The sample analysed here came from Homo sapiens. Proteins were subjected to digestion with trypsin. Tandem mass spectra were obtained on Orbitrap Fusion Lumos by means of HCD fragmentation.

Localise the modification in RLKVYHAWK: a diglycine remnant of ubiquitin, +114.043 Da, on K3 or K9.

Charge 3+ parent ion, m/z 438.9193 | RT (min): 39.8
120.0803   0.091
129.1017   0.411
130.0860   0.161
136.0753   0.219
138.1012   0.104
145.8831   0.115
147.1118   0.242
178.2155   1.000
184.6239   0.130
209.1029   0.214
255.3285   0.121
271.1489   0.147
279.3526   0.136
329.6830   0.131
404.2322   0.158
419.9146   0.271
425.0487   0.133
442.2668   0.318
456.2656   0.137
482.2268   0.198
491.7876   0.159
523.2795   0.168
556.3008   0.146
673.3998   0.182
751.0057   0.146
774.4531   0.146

With the modification at K3, the peptide reads RLK[+114.0429]VYHAWK. The ions y1 at 147.1118, y3 at 404.2322 and b7++ at 491.7876 fit K3 and not K9.

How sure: high
Ion assignments:
129.1017	y1-H2O
147.1118	y1
136.0753	immonium Y
523.2795	y7++
130.0860	y1-NH3
491.7876	b7++
404.2322	y3
271.1489	y4++
774.4531	b5
456.2656	b6++